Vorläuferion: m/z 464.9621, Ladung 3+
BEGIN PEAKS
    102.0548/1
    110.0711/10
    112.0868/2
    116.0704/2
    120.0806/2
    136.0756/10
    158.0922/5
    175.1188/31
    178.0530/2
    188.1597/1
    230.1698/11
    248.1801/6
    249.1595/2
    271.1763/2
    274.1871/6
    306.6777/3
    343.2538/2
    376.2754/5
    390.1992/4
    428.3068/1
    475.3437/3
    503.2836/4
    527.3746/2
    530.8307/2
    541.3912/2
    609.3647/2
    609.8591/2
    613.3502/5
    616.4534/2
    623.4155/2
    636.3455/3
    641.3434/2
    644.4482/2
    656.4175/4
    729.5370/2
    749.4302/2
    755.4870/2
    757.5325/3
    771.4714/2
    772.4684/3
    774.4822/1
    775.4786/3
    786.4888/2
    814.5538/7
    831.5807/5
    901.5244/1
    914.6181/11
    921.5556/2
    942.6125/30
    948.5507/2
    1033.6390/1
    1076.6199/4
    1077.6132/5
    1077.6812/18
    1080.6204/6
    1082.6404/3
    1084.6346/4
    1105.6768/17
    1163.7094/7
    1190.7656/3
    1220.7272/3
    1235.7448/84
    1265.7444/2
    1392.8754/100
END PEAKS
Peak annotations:
m/z 112.09: Imm-R-NH3
m/z 136.08: Imm-Y
m/z 158.09: y1-NH3
m/z 175.12: y1
m/z 230.17: tag ion
m/z 271.18: y2-NH3
m/z 616.45: a2
m/z 636.35: y5
m/z 644.45: b2
m/z 729.54: a3
m/z 749.43: y6
m/z 757.53: b3
m/z 814.55: b4
m/z 914.62: a5
m/z 942.61: b5
m/z 1077.68: a6
m/z 1105.68: b6
m/z 1392.88: prec
Proposed peptide: [TMT6plex]-GK[TMT6plex]LGQYIR
How sure: almost certain
Competing matches: none close
Calculated monoisotopic mass: 1391.8655 Da | Bonds covered: 6 of 7 | From protein: Na(+)/H(+) exchange regulatory cofactor NHE-RF1 (NHERF1, O14745) | Residues: 33-40 | Protein's organism: Homo sapiens | Order taken from the database: G1-K2

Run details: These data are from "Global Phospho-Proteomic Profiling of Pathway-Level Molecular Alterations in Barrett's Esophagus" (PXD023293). Organism of origin: Homo sapiens. Experimental condition: material: esophageal biopsy; multiplexed: Barrett's esophagus, paired adjacent normal and non-Barrett's control biopsies. Cleaved with trypsin. Data acquired on Q Exactive HF-X. The peak lists were processed by MaxQuant, which moves fragments of known charge to their 1+ m/z.